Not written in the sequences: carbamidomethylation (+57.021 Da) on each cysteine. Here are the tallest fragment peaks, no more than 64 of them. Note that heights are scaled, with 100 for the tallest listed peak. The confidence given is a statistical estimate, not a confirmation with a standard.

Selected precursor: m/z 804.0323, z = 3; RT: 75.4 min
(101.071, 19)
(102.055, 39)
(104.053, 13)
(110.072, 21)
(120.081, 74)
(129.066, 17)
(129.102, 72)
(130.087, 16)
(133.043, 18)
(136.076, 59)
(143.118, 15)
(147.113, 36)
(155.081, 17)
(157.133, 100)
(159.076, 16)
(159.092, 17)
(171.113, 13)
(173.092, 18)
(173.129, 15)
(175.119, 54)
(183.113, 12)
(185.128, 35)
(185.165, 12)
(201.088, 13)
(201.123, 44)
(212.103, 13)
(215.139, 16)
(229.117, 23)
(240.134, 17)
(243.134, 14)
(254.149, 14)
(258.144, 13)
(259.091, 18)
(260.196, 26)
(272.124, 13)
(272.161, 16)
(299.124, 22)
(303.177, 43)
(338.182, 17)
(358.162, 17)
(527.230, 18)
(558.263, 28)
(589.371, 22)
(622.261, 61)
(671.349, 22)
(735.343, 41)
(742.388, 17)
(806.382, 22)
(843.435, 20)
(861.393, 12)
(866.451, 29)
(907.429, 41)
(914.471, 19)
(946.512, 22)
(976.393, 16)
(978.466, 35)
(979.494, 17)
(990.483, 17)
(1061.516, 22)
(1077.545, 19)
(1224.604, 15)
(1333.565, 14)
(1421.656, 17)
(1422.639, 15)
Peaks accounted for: 175.119 y1 +R, 303.177 y2 +Q, 622.261 y5 +GM[Oxidation]D, 735.343 y6 +I, 806.382 y7 +A, 907.429 y8 +T, 978.466 y9 +A, 1077.545 y10 +V, 159.076 b2 +SA, 272.161 b3 +L, 976.393 b10, 1333.565 b13 +VEE, 558.263 y5-CH4SO, 671.349 y6-CH4SO, 742.388 y7-CH4SO, 843.435 y8-CH4SO, 914.471 y9-CH4SO, 254.149 b3-H2O, 358.162 int. VEE, 101.071 immonium Q, 102.055 immonium E, 104.053 immonium M, 133.043 immonium C(cam)
Proposed peptide: SALCEATGADVEEVATAIGM[Oxidation]DQR [99%]
Formula: C96H160N28O40S2; Calculated mass: 2409.0788 Da; Share of listed intensity explained: 38%; From protein: UDP-glucose 6-dehydrogenase (UGDH, O60701); Location: 238-260; Taxon: Homo sapiens; Observed mass: 2409.075 Da; Order taken from the database: S1-A2, C4-D10, V11-E13, G19-D21

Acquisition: This one is from Homo sapiens. Experimental condition: material: liver tissue; method: LC-MS/MS, Q Exactive HF. Fragmentation was carried out by HCD.